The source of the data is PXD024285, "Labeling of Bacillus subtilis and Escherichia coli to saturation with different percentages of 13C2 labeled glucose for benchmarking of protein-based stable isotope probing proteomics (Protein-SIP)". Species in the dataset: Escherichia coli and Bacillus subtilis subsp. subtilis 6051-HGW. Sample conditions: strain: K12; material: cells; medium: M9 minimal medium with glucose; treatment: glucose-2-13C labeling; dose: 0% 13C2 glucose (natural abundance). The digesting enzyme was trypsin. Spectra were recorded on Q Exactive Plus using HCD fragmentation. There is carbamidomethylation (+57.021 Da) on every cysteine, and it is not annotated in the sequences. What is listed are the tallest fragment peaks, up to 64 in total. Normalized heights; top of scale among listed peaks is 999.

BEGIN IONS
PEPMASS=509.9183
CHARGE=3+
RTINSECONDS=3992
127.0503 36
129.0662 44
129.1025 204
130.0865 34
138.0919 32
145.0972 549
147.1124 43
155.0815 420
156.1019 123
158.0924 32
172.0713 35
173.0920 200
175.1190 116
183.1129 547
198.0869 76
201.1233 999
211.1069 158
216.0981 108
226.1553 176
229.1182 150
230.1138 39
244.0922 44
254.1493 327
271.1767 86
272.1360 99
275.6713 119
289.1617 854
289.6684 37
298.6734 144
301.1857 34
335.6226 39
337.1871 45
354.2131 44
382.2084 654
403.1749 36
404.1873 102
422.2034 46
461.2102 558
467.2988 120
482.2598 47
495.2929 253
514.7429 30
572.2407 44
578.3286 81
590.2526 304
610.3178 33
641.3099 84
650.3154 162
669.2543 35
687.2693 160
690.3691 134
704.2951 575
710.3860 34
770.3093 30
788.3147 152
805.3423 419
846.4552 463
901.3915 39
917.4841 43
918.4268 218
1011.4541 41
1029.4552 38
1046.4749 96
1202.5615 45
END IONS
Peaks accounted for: 155.0815 (int. PG) | 158.0924 (y1-NH3) | 175.1190 (y1) | 198.0869 (int. TN-H2O) | 201.1233 (a2) | 211.1069 (b2-H2O) | 216.0981 (int. TN) | 229.1182 (b2) | 244.0922 (int. NE) | 254.1493 (int. VPG) | 272.1360 (y2-NH3) | 289.1617 (y2) | 382.2084 (int. PGVQ) | 403.1749 (y7²⁺) | 404.1873 (y3) | 461.2102 (y4) | 482.2598 (b5) | 495.2929 (int. PGVQL) | 514.7429 (y9-H2O²⁺) | 572.2407 (y5-H2O) | 590.2526 (y5) | 610.3178 (b6) | 641.3099 (y12-H2O²⁺) | 650.3154 (y12²⁺) | 687.2693 (y6-NH3) | 704.2951 (y6) | 788.3147 (y7-NH3) | 805.3423 (y7) | 901.3915 (y8-NH3) | 918.4268 (y8) | 1029.4552 (y9-NH3)
Ranking:
* EVPGVQLTNEGDNR (0.99)
Formula: C62H102N20O25
Error: +0.4 ppm
Backbone bonds with an ion: 10 of 13
Source protein: Colicin I receptor (cirA, P17315)